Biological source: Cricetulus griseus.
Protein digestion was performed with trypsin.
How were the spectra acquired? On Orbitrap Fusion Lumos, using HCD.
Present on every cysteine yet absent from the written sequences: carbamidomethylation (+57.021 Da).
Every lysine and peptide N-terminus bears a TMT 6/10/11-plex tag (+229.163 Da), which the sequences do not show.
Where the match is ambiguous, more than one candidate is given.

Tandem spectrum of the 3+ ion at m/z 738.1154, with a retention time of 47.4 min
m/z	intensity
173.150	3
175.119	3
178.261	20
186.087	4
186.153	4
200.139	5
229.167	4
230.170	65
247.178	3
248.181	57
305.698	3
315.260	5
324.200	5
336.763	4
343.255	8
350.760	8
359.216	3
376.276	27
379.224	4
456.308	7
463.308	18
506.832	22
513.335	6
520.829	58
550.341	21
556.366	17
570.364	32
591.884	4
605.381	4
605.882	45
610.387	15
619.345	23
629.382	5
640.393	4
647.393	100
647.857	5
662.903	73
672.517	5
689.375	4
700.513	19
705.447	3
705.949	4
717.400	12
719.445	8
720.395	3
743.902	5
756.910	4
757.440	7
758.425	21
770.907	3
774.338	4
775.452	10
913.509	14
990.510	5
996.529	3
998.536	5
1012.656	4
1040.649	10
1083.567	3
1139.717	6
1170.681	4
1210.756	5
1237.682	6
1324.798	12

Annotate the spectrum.
y1 376.276; y2 463.308; y3 550.341; y4 647.393; y4 2+ 324.200; y5 775.452; y12 2+ 756.910; b1 343.255; b2 700.513; b2 2+ 350.760; b4 2+ 456.308; b5 1040.649; b5 2+ 520.829; b6 1139.717; b6 2+ 570.364; b7 1210.756; b7 2+ 605.882; b8 1324.798; b8 2+ 662.903; b9 2+ 719.445; y4-H2O 629.382; y5-H2O 757.440; y5-NH3 758.425; y5-H2O 2+ 379.224; a1 315.260; a2 672.517; a5 1012.656; int. AN 186.087; cleaved tag 230.170

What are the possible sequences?
* LKPNEVANIQPSSK	firm

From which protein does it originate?
PAX-interacting protein 1 (A0A8C2MJM1), residues 819 to 832; number of other genes with the same peptide: 1.

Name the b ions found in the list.
b1, b2, b4, b5, b6, b7, b8 and b9.

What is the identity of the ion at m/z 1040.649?
For m/z 1040.649, the assignment is b5: the first 5 residues (LKPNE), charge 1+.